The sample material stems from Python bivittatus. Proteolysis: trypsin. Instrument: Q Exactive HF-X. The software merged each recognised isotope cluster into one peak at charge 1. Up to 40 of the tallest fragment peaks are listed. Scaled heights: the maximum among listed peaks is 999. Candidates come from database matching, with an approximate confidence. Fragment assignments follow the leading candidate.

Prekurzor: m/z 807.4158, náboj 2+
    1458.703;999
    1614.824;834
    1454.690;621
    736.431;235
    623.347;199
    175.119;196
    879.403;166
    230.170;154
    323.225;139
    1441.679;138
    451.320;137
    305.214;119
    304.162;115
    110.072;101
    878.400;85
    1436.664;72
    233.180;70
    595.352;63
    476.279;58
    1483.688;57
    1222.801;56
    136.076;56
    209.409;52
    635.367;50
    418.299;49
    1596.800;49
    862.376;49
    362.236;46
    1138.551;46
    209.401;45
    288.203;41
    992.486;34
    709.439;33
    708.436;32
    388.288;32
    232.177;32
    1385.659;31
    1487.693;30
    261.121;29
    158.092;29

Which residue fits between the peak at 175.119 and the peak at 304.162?
Observed 129.043, residue mass 129.043, matched to glutamate (E).

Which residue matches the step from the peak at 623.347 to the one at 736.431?
Between the peaks lies a gap of 113.084, matching leucine or isoleucine (L/I), for which the residue mass is 113.084.

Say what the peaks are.
mz,ion
175.119,y1+
304.162,y2+
878.400,y7+
1138.551,y9+
362.236,b1+
476.279,b2+
623.347,b3+
736.431,b4+
158.092,y1-NH3+
595.352,a3+
708.436,a4+
136.076,Y immonium
305.214,whole tag

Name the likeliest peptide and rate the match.
(+304.21)-GNFIPYANEER
Certainty: confident, 99%
Alternatives: none in contention

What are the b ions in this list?
b1, b2, b3 and b4.

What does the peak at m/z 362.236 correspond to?
m/z 362.236 corresponds to b1+, i.e. the first residue (G), charge 1+.